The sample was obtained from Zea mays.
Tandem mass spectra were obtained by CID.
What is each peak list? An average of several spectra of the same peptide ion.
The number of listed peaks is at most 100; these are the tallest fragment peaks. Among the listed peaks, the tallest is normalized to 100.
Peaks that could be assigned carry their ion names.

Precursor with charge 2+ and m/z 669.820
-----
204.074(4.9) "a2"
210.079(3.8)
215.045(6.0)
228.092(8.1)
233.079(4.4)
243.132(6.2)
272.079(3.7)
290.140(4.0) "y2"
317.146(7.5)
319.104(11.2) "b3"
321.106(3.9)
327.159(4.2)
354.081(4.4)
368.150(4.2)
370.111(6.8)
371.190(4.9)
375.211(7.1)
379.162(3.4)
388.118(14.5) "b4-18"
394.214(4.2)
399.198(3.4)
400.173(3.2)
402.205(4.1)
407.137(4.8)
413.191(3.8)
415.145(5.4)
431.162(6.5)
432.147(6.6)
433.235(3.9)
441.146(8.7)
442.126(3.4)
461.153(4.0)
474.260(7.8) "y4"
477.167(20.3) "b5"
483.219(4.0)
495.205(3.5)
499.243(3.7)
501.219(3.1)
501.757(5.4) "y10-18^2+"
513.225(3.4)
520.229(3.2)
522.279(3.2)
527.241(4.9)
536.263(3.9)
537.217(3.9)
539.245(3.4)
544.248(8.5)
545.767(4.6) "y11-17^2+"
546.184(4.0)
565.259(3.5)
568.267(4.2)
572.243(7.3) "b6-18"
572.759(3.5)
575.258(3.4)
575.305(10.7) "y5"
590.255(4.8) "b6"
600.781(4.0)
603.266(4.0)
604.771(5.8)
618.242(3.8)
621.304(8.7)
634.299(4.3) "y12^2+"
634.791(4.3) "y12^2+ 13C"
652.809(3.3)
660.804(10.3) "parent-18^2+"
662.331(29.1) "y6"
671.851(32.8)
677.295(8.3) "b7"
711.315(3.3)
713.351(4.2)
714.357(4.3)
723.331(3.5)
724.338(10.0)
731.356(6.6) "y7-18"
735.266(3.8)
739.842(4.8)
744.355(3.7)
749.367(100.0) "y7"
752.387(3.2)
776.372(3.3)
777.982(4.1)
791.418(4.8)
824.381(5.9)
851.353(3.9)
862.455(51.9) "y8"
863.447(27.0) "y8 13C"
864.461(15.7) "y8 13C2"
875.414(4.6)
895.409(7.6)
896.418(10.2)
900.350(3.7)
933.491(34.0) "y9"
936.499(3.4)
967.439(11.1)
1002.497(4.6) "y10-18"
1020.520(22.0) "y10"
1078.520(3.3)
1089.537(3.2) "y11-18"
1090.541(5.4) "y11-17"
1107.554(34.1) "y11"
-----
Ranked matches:
- AC(+57.02)SSAISSTAIDR (99%)
Modifications: carbamidomethylation on C2
Bonds covered: 10 of 12